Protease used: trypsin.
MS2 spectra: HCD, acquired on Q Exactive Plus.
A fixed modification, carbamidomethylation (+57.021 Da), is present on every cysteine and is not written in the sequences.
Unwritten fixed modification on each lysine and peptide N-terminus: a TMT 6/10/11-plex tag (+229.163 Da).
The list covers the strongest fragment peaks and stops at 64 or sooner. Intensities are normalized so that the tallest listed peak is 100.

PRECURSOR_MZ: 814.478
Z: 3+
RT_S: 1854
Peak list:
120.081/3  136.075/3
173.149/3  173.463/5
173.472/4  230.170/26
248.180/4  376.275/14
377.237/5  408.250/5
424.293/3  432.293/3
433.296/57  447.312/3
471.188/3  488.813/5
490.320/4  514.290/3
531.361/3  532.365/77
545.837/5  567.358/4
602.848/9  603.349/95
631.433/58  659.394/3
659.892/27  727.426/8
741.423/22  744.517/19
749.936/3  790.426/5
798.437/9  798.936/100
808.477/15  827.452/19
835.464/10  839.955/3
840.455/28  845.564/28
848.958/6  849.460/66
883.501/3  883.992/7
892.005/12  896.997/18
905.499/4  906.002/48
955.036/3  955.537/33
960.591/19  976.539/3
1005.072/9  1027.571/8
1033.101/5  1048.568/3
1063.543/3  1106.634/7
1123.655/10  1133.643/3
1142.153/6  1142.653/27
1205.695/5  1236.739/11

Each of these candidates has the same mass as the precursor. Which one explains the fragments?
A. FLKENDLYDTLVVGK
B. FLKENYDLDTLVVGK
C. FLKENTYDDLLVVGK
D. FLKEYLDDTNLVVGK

A; FLKENDLYDTLVVGK.

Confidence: high
Marked peaks: y_1 +K 376.275 | y_2 +G 433.296 | y_3 +V 532.365 | y_4 +V 631.433 | y_5 +L 744.517 | y_6 +T 845.564 | y_7 +D 960.591 | y_8 +Y 1123.655 | y_9 +L 1236.739 | y_14++ 1033.101 | b_1 +F 377.237 | b_2 +L 490.320 | b_3++ +K 424.293 | b_4++ +E 488.813 | b_5++ +N 545.837 | b_6 +D 1205.695 | b_6++ 603.349 | b_7++ +L 659.892 | b_8++ +Y 741.423 | b_9++ +D 798.936 | b_10++ +T 849.460 | b_11++ +L 906.002 | b_12++ +V 955.537 | b_13++ +V 1005.072 | y_8-NH3 1106.634 | b_9-NH3++ 790.426 | b_10-H2O++ 840.455 | b_11-H2O++ 896.997 | prec-H2O+++ 808.477 | imm. F 120.081 | imm. Y 136.075 | tag ion 230.170